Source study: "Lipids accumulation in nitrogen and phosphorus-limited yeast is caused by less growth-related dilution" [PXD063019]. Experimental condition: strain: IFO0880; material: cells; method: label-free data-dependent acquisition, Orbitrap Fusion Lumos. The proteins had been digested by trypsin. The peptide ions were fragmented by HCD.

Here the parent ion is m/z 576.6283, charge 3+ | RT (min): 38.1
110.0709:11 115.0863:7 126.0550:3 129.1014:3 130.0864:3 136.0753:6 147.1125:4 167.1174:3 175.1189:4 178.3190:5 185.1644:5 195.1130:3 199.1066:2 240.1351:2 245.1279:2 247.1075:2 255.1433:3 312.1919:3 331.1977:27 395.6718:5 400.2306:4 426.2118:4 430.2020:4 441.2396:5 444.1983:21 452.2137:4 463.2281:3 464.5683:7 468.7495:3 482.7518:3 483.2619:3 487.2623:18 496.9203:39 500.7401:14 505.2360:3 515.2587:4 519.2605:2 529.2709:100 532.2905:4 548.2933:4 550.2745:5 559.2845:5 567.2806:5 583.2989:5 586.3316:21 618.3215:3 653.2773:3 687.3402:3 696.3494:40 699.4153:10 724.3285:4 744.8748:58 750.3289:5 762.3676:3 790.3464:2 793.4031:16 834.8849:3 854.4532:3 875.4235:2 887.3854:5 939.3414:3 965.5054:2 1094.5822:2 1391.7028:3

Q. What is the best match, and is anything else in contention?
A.
#1 AAPPPEAEEHLVSGAPR: confident, 99%

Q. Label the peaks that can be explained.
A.
175.1189 y1
400.2306 y4
487.2623 y5
586.3316 y6
699.4153 y7
483.2619 y9^2+
583.2989 y11^2+
1391.7028 y13
696.3494 y13^2+
744.8748 y14^2+
496.9203 y14^3+
793.4031 y15^2+
529.2709 y15^3+
240.1351 b3
255.1433 y2-NH3
687.3402 y13-H2O^2+
115.0863 a2
653.2773 internal-PPEAEE
110.0709 Imm-H